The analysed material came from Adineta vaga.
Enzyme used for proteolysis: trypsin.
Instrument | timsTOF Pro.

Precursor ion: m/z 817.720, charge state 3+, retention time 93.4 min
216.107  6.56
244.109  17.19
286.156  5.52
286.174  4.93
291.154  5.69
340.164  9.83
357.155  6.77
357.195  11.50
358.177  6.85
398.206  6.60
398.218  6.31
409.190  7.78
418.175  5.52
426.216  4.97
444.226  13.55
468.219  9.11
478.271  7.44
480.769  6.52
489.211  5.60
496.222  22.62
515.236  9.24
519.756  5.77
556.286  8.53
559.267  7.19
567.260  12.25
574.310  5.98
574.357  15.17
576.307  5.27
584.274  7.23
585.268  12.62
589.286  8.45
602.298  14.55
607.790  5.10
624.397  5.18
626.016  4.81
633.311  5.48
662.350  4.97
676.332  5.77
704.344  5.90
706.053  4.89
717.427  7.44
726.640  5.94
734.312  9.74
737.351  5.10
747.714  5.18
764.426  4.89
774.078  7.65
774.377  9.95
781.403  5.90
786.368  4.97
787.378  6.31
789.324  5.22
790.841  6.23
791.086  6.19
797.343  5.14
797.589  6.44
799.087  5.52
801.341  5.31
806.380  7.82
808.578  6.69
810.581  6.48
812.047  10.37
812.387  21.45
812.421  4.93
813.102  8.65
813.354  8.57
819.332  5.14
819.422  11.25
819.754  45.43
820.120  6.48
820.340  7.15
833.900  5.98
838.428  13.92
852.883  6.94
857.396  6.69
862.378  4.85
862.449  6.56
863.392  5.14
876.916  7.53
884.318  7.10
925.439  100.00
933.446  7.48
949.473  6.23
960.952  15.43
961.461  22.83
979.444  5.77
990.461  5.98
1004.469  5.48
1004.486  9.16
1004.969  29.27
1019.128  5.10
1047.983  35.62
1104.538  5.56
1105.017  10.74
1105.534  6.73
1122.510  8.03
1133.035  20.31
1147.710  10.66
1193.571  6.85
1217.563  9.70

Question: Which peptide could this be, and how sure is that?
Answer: WGLSSAPSFGMLTDYHLFYMK
Posterior probability: 0.99

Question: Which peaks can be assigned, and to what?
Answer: 838.428 y6, 1217.563 y9 +TDY, 876.916 y14++, 925.439 y15++ +P, 960.952 y16++ +A, 1004.469 y17++ +S, 1047.983 y18++ +S, 1104.538 y19++ +L, 1133.035 y20++ +G, 244.109 b2 +WG, 357.195 b3 +L, 444.226 b4 +S, 602.298 b6 +SA, 786.368 b8 +PS, 933.446 b9 +F, 990.461 b10 +G, 426.216 b4-H2O, 584.274 b6-H2O, 812.047 prec-NH3+++, 398.218 HLF internal, 812.387 prec-NH3+++ 13C, 961.461 y16++ 13C